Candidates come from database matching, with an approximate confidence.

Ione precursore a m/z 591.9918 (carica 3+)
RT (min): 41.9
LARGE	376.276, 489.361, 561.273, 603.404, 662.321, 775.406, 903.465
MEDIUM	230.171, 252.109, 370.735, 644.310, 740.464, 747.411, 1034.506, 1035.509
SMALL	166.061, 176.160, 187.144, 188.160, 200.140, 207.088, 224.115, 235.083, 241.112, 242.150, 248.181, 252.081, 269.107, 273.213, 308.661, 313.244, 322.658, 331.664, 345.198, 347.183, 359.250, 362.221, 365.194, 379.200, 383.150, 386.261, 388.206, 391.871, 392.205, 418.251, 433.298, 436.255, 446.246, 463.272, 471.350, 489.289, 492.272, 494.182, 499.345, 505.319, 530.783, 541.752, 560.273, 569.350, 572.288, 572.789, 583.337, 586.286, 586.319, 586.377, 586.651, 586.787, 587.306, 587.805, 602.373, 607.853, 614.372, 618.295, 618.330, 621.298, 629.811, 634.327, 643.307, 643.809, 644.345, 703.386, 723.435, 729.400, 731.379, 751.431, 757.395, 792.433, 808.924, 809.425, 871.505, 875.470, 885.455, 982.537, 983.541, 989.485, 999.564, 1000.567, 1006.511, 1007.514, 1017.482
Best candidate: (tmt)-DTDTLQMHNIK(tmt) [99%]
Mods: a TMT 6/10/11-plex tag on the N-terminus and a TMT 6/10/11-plex tag on K11; Elemental formula: C70[13C]8H130N18[15N]2O24S; Matched intensity: 82%; Cleavages seen: 10 of 10; Organism: Drosophila melanogaster; Measured neutral mass: 1772.954 Da; Order taken from the database: none
Fragment matches:
| m/z | ion |
|---|---|
| 224.12 | internal HN-28 |
| 230.17 | tag ion |
| 241.11 | internal MH-28 |
| 242.15 | internal LQ |
| 252.11 | internal HN |
| 269.11 | internal MH |
| 345.20 | b1 |
| 359.25 | y1-17 |
| 362.22 | y4-17^2 |
| 365.19 | internal HNI |
| 370.74 | y4^2 |
| 376.28 | y1 |
| 383.15 | internal MHN |
| 418.25 | a2 |
| 436.26 | y5^2 |
| 446.25 | b2 |
| 471.35 | y2-18 |
| 489.36 | y2 |
| 561.27 | b3 |
| 586.29 | b8^2 |
| 586.32 | prec-17^3 |
| 586.38 | y3-17 |
| 603.40 | y3 |
| 634.33 | a4 |
| 643.31 | b9^2 |
| 644.31 | b4-18 |
| 662.32 | b4 |
| 723.44 | y4-17 |
| 740.46 | y4 |
| 747.41 | a5 |
| 757.40 | b5-18 |
| 775.41 | b5 |
| 871.51 | y5 |
| 875.47 | a6 |
| 885.46 | b6-18 |
| 903.47 | b6 |
| 982.54 | y6-17 |
| 983.54 | y6-17 iso1 |
| 999.56 | y6 |
| 1000.57 | y6 iso1 |
| 1006.51 | a7 |
| 1007.51 | a7 iso1 |
| 1017.48 | b7-17 |
| 1034.51 | b7 |
| 1035.51 | b7 iso1 |

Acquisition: In terms of species, the sample is from Drosophila melanogaster. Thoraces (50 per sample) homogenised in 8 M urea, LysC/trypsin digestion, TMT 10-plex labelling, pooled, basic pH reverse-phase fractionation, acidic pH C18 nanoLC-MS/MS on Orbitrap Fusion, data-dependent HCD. Experimental condition: run type: fraction series; strain: w1118; material: thorax (skeletal muscle), male; mixed conditions: age 1 week and 8 weeks; fraction: 14. Digestion of the proteins employed trypsin. Recorded with HCD fragmentation (instrument: Orbitrap Fusion).